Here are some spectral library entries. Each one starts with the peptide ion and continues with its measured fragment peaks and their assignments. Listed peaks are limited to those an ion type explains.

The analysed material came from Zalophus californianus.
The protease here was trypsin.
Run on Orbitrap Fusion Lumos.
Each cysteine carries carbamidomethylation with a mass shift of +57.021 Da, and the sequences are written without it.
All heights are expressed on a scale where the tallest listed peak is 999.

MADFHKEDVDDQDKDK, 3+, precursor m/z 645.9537
175.090 | 915 "a2"
262.140 | 999 "y2"
285.136 | 654 "FH internal"
390.232 | 783 "y3"
505.260 | 495 "y4"
633.311 | 527 "y5"
736.339 | 960 "y12²⁺"
748.348 | 931 "y6"
801.356 | 597 "y13-NH3²⁺"
863.369 | 735 "y7"
902.886 | 666 "y15²⁺"
Estimated confidence: very high, 99%

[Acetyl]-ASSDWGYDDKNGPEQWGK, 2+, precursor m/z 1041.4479
159.091 | 999 "imm W"
183.076 | 58 "b2-H2O"
186.124 | 91 "y2-H2O"
187.106 | 40 "y2-NH3"
199.108 | 41 "PE-CO internal"
201.087 | 279 "b2"
204.134 | 497 "y2"
227.103 | 69 "PE internal"
244.108 | 47 "WG internal"
270.108 | 135 "b3-H2O"
272.088 | 501 "SSD-H2O internal"
288.121 | 54 "b3"
290.098 | 413 "SSD internal"
302.113 | 96 "DW internal"
355.161 | 105 "PEQ internal"
373.184 | 56 "y3-NH3"
385.135 | 376 "b4-H2O"
389.145 | 44 "SDW internal"
390.214 | 598 "y3"
403.146 | 311 "b4"
412.183 | 58 "GPEQ internal"
446.165 | 50 "SDWG internal"
451.148 | 55 "GYDD internal"
500.264 | 96 "y4-H2O"
501.244 | 172 "y4-NH3"
518.271 | 125 "y4"
522.201 | 116 "DWGY internal"
561.230 | 129 "a5"
589.225 | 157 "b5"
646.246 | 217 "b6"
718.825 | 60 "y12²⁺"
744.367 | 226 "y6"
747.333 | 145 "y13²⁺"
801.389 | 496 "y7"
831.864 | 67 "y14-NH3²⁺"
840.379 | 293 "y14²⁺"
898.406 | 122 "y8-NH3"
915.432 | 430 "y8"
1025.514 | 61 "y9-H2O"
1043.524 | 270 "y9"
1141.533 | 74 "y10-NH3"
1158.551 | 300 "y10"
1273.571 | 347 "y11"
1338.511 | 70 "b12"
1436.643 | 183 "y12"
1475.640 | 95 "y13-H2O"
1476.643 | 187 "y13-NH3"
1493.665 | 517 "y13"
1564.624 | 62 "b14"
1679.743 | 73 "y14"
Estimated confidence: very high, 99%